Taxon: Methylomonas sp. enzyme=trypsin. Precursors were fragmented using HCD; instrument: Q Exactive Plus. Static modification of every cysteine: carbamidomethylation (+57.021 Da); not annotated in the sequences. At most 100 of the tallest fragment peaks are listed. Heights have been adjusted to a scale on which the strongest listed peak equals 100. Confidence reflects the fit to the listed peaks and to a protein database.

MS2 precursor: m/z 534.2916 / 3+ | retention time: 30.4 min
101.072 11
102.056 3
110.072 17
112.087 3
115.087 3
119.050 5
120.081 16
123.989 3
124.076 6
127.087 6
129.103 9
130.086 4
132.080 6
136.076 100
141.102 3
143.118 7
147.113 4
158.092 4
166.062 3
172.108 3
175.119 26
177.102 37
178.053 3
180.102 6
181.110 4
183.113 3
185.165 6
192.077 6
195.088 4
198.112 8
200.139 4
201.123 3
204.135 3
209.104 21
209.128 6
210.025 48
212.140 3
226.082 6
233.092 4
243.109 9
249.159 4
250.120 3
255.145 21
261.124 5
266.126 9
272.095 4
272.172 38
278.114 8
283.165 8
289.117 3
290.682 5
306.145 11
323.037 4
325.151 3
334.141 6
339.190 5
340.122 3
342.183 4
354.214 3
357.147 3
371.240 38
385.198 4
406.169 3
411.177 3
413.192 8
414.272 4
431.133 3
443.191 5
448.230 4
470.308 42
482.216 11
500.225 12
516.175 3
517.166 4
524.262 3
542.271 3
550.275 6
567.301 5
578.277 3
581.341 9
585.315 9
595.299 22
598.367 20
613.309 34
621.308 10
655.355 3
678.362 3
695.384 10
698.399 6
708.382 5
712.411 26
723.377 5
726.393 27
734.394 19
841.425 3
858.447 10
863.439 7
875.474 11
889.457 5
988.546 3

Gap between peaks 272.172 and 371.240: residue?
The peaks are 99.068 apart, matching valine (V) with residue mass 99.068.

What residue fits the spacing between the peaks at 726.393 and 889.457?
Gap: 163.064 | Match: tyrosine (Y) | Residue mass: 163.063

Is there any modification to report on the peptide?
No modification to report.

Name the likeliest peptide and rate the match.
AHGFSILYNQVVPR, 99%

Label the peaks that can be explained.
* 175.12 = y1
* 272.17 = y2
* 371.24 = y3
* 470.31 = y4
* 598.37 = y5
* 712.41 = y6
* 875.47 = y7
* 209.10 = b2
* 266.13 = b3
* 413.19 = b4
* 500.23 = b5
* 613.31 = b6
* 726.39 = b7
* 889.46 = b8
* 158.09 = y1-NH3
* 255.15 = y2-NH3
* 354.21 = y3-NH3
* 581.34 = y5-NH3
* 695.38 = y6-NH3
* 858.45 = y7-NH3
* 482.22 = b5-H2O
* 595.30 = b6-H2O
* 708.38 = b7-H2O
* 181.11 = a2
* 385.20 = a4
* 585.32 = a6
* 698.40 = a7
* 183.11 = internal SI-H2O
* 195.09 = internal HG
* 201.12 = internal SI
* 243.11 = internal NQ
* 250.12 = internal YN-CO
* 278.11 = internal YN
* 406.17 = internal YNQ
* 101.07 = immonium Q
* 110.07 = immonium H
* 112.09 = immonium R-NH3
* 120.08 = immonium F
* 136.08 = immonium Y

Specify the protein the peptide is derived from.
Ketol-acid reductoisomerase (NADP(+)) (ilvC, A0A177MXR0, Methylomonas koyamae), residues 106 to 119.

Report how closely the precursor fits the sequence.
Theory gives m/z 534.2913; the error is then +0.5 ppm.

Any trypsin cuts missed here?
Missed cleavages: none.